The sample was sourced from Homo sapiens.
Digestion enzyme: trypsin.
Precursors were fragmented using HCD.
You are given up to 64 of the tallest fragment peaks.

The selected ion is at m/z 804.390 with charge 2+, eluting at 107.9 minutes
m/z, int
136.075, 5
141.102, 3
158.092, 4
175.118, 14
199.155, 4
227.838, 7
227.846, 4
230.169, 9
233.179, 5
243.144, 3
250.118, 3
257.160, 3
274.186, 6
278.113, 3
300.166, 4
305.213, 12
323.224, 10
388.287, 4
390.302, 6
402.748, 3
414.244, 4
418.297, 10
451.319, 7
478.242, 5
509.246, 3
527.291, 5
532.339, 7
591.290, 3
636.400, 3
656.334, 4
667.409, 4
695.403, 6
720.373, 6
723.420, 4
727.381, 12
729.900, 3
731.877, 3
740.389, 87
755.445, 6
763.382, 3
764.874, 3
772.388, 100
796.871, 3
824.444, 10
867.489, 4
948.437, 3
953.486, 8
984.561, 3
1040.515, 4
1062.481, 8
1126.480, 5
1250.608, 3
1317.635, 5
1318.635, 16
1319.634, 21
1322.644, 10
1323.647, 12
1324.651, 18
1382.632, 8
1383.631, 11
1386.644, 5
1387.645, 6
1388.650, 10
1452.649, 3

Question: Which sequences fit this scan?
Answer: (tmtpro)-INYEESM(ox)M(ox)VR
Reliability: very strong
Alternatives: -

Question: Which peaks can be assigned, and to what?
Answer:
  136.08 imm Y
  158.09 y1-17
  175.12 y1
  257.16 y2-17
  274.19 y2
  305.21 tag ion
  390.30 a1
  418.30 b1
  532.34 b2
  591.29 y5-64
  667.41 a3
  695.40 b3
  772.39 p-64^2+
  824.44 b4
  953.49 b5
  1040.52 b6
  1126.48 y9-64

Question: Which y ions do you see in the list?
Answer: y1 and y2.